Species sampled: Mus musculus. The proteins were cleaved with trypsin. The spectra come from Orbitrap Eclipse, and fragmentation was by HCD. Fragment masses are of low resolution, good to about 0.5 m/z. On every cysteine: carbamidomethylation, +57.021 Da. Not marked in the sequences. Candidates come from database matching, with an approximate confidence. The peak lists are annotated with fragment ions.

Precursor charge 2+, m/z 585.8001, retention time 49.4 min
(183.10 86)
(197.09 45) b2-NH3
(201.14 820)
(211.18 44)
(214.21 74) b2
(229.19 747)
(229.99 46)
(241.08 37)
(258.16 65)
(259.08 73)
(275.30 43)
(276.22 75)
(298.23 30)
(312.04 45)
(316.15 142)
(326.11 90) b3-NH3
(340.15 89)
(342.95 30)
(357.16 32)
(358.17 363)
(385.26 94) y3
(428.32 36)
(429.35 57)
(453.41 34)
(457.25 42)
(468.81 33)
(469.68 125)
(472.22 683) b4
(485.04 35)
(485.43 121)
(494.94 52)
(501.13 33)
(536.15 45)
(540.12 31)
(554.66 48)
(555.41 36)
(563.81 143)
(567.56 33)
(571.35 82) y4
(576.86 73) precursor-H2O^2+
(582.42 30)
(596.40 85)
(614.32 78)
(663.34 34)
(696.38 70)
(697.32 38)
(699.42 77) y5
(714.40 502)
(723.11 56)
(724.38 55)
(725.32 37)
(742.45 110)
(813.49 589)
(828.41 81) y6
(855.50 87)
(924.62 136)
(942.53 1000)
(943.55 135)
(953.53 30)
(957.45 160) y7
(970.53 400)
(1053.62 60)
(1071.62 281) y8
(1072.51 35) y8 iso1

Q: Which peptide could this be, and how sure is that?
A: VNEEQWPLR
P(correct): 99%